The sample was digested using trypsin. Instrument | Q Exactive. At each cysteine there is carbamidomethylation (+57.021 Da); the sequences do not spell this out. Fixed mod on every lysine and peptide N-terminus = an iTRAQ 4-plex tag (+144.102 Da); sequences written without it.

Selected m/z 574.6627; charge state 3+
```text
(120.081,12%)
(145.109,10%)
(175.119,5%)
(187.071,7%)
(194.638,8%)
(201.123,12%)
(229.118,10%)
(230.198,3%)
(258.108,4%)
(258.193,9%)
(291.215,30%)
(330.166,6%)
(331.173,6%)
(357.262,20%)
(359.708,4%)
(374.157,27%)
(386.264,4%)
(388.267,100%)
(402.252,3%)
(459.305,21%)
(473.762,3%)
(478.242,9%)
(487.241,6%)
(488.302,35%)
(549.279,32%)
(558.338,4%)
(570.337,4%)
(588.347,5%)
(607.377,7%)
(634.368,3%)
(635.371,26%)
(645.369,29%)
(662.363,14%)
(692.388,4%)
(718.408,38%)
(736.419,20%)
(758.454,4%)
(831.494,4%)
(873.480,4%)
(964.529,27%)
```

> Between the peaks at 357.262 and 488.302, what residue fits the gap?
Spacing 131.040 -> methionine (M), residue mass 131.040.

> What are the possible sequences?
* IVMFTIDIGEAPK, probability 99%

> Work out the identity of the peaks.
y2 388.267 | b5-H2O 718.408 | b3 488.302 | y1 291.215 | y5 645.369 | b7 964.529 | b4 635.371 | y3 459.305 | b2 357.262 | b5 736.419 | internal ID-CO 201.123 | Imm-F 120.081 | internal ID 229.118 | intact tag 145.109 | b1 258.193 | y2 2+ 194.638 | internal GE 187.071 | a4 607.377 | internal TID 330.166 | y4 588.347 | b6-H2O 831.494 | y6 758.454 | y7 873.480 | internal GEA 258.108 | y4-H2O 570.337 | a1 230.198